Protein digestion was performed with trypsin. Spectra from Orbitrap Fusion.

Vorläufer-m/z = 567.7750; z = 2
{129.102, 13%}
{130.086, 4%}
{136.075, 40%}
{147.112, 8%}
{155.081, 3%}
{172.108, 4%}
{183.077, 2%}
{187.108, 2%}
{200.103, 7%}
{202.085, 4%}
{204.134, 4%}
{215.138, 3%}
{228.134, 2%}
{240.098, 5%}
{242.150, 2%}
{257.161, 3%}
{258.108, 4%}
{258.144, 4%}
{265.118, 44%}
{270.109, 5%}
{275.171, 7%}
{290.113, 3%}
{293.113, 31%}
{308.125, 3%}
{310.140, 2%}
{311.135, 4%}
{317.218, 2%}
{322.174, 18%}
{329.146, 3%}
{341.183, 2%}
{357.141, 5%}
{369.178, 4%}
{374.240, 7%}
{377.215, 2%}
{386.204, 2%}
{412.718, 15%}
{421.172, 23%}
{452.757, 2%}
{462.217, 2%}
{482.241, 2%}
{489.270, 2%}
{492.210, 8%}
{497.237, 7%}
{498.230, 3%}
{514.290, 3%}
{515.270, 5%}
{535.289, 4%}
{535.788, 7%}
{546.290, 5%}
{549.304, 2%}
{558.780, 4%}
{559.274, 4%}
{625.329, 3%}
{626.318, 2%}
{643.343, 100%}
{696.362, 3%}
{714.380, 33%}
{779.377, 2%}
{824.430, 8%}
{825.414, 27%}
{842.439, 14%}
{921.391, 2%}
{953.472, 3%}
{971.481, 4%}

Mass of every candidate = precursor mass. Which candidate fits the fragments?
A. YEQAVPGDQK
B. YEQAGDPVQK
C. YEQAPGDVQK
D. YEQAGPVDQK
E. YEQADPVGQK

C
How many b and y ions does each candidate match? 10 for A, 11 for B, 13 for C, 11 for D and 10 for E.

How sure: very strong
Fragment assignments:
| m/z | ion |
|---|---|
| 129.102 | y1-H2O |
| 130.086 | y1-NH3 |
| 136.075 | imm Y |
| 147.112 | y1 |
| 155.081 | int(PG) |
| 172.108 | int(QA-CO) |
| 200.103 | int(QA) |
| 228.134 | int(VQ) |
| 240.098 | int(EQ-H2O) |
| 257.161 | y2-H2O |
| 258.108 | int(EQ) |
| 258.144 | y2-NH3 |
| 265.118 | a2 |
| 270.109 | int(PGD) |
| 275.171 | y2 |
| 293.113 | b2 |
| 311.135 | int(EQA-H2O) |
| 322.174 | y6 2+ |
| 329.146 | int(EQA) |
| 369.178 | int(PGDV) |
| 374.240 | y3 |
| 412.718 | y8-H2O 2+ |
| 421.172 | b3 |
| 489.270 | y4 |
| 492.210 | b4 |
| 497.237 | int(PGDVQ) |
| 546.290 | y5 |
| 625.329 | y6-H2O |
| 626.318 | y6-NH3 |
| 643.343 | y6 |
| 696.362 | y7-H2O |
| 714.380 | y7 |
| 824.430 | y8-H2O |
| 825.414 | y8-NH3 |
| 842.439 | y8 |
| 953.472 | y9-H2O |
| 971.481 | y9 |